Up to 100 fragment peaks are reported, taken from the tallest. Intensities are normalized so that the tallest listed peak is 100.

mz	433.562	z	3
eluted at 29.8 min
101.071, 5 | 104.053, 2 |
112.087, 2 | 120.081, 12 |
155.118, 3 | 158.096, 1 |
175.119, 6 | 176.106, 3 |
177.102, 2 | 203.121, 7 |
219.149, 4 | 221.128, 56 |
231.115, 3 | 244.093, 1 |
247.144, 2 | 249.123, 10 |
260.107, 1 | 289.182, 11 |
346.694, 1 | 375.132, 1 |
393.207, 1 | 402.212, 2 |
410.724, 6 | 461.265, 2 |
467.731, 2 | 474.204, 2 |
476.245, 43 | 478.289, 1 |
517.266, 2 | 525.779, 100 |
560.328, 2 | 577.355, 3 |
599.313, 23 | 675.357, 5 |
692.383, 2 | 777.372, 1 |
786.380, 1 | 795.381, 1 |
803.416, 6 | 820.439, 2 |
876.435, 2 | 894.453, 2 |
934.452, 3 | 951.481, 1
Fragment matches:
y1 +R 175.119
y3 +FR 478.289
y4 +V 577.355
y4 2+ 289.182
y5 +D 692.383
y5 2+ 346.694
y6 +Q 820.439
y6 2+ 410.724
y7 +M 951.481
y7 2+ 476.245
y8 2+ +V 525.779
y9 2+ +F 599.313
b2 +TF 249.123
y3-NH3 461.265
y4-NH3 560.328
y5-NH3 675.357
y6-NH3 803.416
y6-NH3 2+ 402.212
y7-NH3 934.452
y7-NH3 2+ 467.731
y8-NH3 2+ 517.266
b2-H2O 231.115
a2 221.128
int FV-CO 219.149
int QD 244.093
int FV 247.144
int MQ 260.107
int MQD 375.132
int VMQD 474.204
immonium Q 101.071
immonium M 104.053
immonium R-NH3 112.087
immonium F 120.081
Putative IDs:
* TFVMQDVFRR (confidence 99%)
Modifications: none; Formula: C58H91N17O15S; Calculated mass: 1297.6601 Da; Explained intensity: 93%; Source protein: Cysteine--tRNA ligase (cysS, B2UQX2); Observed mass: 1297.664 Da

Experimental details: The biological material was derived from Akkermansia muciniphila ATCC BAA-835. Sample conditions: strain: MucT (ATCC BAA-835); material: cells; medium: basal medium; treatment: vehicle control; time: 21 h. The digestion used trypsin. Recorded with HCD fragmentation (instrument: Orbitrap Exploris 480).